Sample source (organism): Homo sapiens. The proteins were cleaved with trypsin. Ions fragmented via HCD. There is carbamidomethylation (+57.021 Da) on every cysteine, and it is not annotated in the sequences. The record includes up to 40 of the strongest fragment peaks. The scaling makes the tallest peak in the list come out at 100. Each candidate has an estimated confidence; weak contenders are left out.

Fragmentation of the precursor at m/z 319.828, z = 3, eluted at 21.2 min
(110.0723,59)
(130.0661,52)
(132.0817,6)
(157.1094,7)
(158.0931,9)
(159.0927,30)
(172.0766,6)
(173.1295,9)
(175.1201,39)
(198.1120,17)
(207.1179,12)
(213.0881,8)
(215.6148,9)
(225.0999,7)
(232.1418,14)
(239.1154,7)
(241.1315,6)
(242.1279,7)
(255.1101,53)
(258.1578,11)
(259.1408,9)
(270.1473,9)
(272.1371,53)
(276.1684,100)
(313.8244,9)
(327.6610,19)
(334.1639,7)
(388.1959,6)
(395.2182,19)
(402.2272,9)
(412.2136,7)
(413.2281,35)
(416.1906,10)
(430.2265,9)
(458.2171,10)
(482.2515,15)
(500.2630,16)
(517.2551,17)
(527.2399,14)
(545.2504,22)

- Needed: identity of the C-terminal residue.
  Arginine, i.e. R.

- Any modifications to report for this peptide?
  Modifications to report: none.

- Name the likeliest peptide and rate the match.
  DRWSHTR, probability 99%

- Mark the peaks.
  110.0723 Imm-H
157.1094 y1-H2O
158.0931 y1-NH3
159.0927 Imm-W
175.1201 y1
198.1120 y3-H2O²⁺
207.1179 y3²⁺
225.0999 int SH
239.1154 int HT
255.1101 b2-NH3
258.1578 y2-H2O
259.1408 y2-NH3
272.1371 b2
276.1684 y2
313.8244 precursor-H2O³⁺
395.2182 y3-H2O
413.2281 y3
430.2265 a3
458.2171 b3
482.2515 y4-H2O
500.2630 y4
517.2551 a4
527.2399 b4-H2O
545.2504 b4

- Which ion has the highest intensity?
  That's y2 at m/z 276.1684, in other words the last 2 residues (TR), charge 1+.

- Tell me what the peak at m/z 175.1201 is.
  The ion observed at m/z 175.1201 is y1. It represents the last residue (R), charge 1+.

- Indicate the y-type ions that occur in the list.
  y1, y2, y3 and y4.